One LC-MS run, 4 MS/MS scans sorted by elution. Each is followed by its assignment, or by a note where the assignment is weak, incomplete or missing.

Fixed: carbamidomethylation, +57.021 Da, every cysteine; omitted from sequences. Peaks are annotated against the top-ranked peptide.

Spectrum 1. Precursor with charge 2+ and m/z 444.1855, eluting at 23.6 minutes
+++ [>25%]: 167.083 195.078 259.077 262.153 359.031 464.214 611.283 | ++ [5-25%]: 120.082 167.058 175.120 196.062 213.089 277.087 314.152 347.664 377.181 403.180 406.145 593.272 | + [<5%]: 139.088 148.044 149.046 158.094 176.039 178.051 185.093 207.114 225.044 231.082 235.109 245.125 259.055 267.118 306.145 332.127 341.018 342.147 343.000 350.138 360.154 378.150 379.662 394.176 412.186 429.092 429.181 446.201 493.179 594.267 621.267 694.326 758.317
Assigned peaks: 175.120 -> y1, 262.153 -> y2, 377.181 -> y3, 464.214 -> y4, 611.283 -> y5, 306.145 -> y5++, 758.317 -> y6, 379.662 -> y6++, 277.087 -> b2, 158.094 -> y1-NH3, 245.125 -> y2-NH3, 360.154 -> y3-NH3, 446.201 -> y4-H2O, 593.272 -> y5-H2O, 347.664 -> y6-CH4SO++, 213.089 -> b2-CH4SO, 259.077 -> b2-H2O, 406.145 -> b3-H2O, 493.179 -> b4-H2O, 412.186 -> p-CH4SO++, 207.114 -> int. FS-CO, 235.109 -> int. FS, 332.127 -> int. FSD-H2O, 350.138 -> int. FSD, 120.082 -> imm. F
Candidates:
1. EM[Oxidation]FSDSR (high)

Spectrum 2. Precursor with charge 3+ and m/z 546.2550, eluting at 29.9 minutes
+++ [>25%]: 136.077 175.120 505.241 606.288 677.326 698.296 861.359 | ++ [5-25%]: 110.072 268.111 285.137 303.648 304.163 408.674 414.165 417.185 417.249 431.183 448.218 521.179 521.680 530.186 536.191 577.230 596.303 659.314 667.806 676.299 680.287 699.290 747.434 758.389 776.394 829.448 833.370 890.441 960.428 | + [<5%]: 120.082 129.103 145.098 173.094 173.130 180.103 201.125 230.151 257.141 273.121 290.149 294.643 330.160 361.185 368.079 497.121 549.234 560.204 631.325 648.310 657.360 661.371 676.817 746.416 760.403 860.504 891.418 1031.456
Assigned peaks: 175.120 -> y1, 290.149 -> y2, 361.185 -> y3, 448.218 -> y4, 505.241 -> y5, 606.288 -> y6, 303.648 -> y6++, 677.326 -> y7, 776.394 -> y8, 676.817 -> y13++, 285.137 -> b2, 698.296 -> b6, 861.359 -> b7, 431.183 -> b7++, 960.428 -> b8, 1031.456 -> b9, 273.121 -> y2-NH3, 294.643 -> y6-H2O++, 659.314 -> y7-H2O, 330.160 -> y7-H2O++, 758.389 -> y8-H2O, 667.806 -> y13-H2O++, 680.287 -> b6-H2O, 257.141 -> a2, 145.098 -> int. AT-CO, 173.094 -> int. AT, 414.165 -> int. PNSN[Deamidated], 577.230 -> int. PNSN[Deamidated]Y, 676.299 -> int. PNSN[Deamidated]YV, 110.072 -> imm. H, 120.082 -> imm. F, 136.077 -> imm. Y
Candidates:
1. FHPNSN[Deamidated]YVATGSADR (low)
2. FHPN[Deamidated]SNYVATGSADR (low)
Too few site-determining ions to place the modification firmly.

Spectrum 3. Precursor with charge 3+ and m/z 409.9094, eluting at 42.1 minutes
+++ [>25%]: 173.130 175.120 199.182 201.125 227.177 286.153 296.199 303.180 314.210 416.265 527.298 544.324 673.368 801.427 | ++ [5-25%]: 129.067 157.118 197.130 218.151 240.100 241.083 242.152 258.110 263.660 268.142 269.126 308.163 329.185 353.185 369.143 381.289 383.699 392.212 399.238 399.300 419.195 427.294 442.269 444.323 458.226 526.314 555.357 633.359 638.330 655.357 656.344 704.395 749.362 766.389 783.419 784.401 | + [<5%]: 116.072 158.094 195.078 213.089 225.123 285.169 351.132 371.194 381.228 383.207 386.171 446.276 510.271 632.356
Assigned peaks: 175.120 -> y1, 303.180 -> y2, 416.265 -> y3, 544.324 -> y4, 673.368 -> y5, 801.427 -> y6, 227.177 -> b2, 314.210 -> b3, 427.294 -> b4, 555.357 -> b5, 158.094 -> y1-NH3, 285.169 -> y2-H2O, 286.153 -> y2-NH3, 399.238 -> y3-NH3, 526.314 -> y4-H2O, 527.298 -> y4-NH3, 655.357 -> y5-H2O, 656.344 -> y5-NH3, 783.419 -> y6-H2O, 784.401 -> y6-NH3, 392.212 -> y6-H2O++, 296.199 -> b3-H2O, 199.182 -> a2, 399.300 -> a4, 173.130 -> int. IS-CO, 201.125 -> int. IS, 240.100 -> int. QE-H2O, 242.152 -> int. LQ, 258.110 -> int. QE, 329.185 -> int. SLQ, 353.185 -> int. LQE-H2O, 371.194 -> int. LQE, 386.171 -> int. QEQ, 442.269 -> int. ISLQ, 458.226 -> int. SLQE
Candidates:
1. LISLQEQLQR (high)

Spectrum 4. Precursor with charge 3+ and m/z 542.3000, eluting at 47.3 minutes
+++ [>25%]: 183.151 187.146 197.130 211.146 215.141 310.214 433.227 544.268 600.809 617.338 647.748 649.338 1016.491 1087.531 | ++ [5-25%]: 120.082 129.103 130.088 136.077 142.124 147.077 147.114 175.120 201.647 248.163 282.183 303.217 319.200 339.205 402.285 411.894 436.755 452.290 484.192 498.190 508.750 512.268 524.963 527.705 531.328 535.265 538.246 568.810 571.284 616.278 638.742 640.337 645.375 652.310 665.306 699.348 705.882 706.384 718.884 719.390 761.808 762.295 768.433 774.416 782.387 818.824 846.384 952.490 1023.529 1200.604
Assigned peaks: 147.114 -> y1, 248.163 -> y2, 319.200 -> y3, 571.284 -> y5, 699.348 -> y6, 846.384 -> y7, 1016.491 -> y9, 508.750 -> y9++, 1087.531 -> y10, 544.268 -> y10++, 1200.604 -> y11, 600.809 -> y11++, 649.338 -> y12++, 433.227 -> y12+++, 705.882 -> y13++, 215.141 -> b2, 129.103 -> y1-H2O, 130.088 -> y1-NH3, 782.387 -> y7-CH4SO, 952.490 -> y9-CH4SO, 1023.529 -> y10-CH4SO, 512.268 -> y10-CH4SO++, 535.265 -> y10-H2O++, 568.810 -> y11-CH4SO++, 617.338 -> y12-CH4SO++, 640.337 -> y12-H2O++, 197.130 -> b2-H2O, 310.214 -> b3-H2O, 187.146 -> a2, 183.151 -> int. LP-CO, 211.146 -> int. LP, 282.183 -> int. PLA, 339.205 -> int. PLAG, 452.290 -> int. PLAGI, 706.384 -> y13++ iso1
Candidates:
1. LTLPLAGIM[Oxidation]QHDATK (high)

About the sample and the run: Sample organism: Homo sapiens. Proteolysis: trypsin. Fragmentation type: HCD.